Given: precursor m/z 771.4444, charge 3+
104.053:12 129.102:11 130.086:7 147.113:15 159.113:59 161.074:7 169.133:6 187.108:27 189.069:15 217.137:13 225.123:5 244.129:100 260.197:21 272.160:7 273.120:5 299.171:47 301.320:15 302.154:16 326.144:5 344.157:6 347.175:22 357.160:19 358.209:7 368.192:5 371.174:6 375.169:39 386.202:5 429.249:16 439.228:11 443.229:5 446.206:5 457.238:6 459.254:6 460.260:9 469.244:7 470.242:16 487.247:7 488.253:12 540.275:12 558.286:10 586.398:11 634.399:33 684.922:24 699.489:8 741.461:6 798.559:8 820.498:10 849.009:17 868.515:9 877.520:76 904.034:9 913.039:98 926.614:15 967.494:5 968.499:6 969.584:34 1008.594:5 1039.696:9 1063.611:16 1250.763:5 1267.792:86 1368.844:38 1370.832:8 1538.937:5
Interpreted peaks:
104.053 → imm. M
129.102 → y1-H2O
130.086 → y1-NH3
147.113 → y1
159.113 → a2
161.074 → internal-GM-CO
187.108 → b2
189.069 → internal-GM
244.129 → b3
260.197 → y2
272.160 → internal-TGI
273.120 → internal-GGTG
299.171 → internal-IAGG
302.154 → internal-GMI
347.175 → a4
357.160 → b4-H2O
375.169 → b4
443.229 → internal-ITPM
460.260 → a5
470.242 → b5-H2O
488.253 → b5
586.398 → y5
634.399 → y11++
684.922 → y12++
699.489 → y6
741.461 → y13++
798.559 → y7
820.498 → y15++
849.009 → y16++
868.515 → y17-H2O++
877.520 → y17++
904.034 → y18-H2O++
913.039 → y18++
926.614 → y8
969.584 → y19++
1039.696 → y9
1063.611 → y21++
1250.763 → y11-NH3
1267.792 → y11
1368.844 → y12
1538.937 → y14
Ranking:
1) SVGMIAGGTGITPMLQVIRAVLK: 99%
Molecular formula: C102H182N28O28S2; Monoisotopic mass: 2311.3120 Da; Explained intensity: 85%; Protein match: NADH-cytochrome b5 reductase 3 (Cyb5r3, Q9DCN2); Organism: Mus musculus; Precursor neutral mass: 2311.311 Da; Order not shown by the fragments: S1-V2, P13-M14, R19-V21

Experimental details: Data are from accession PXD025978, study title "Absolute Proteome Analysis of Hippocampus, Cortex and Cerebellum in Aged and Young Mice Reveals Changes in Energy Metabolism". The biological material was derived from Mus musculus. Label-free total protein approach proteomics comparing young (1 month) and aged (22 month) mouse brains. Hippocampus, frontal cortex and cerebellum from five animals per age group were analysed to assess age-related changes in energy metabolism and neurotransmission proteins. Peptides were produced with trypsin as the protease. Instrument: Q Exactive HF, HCD.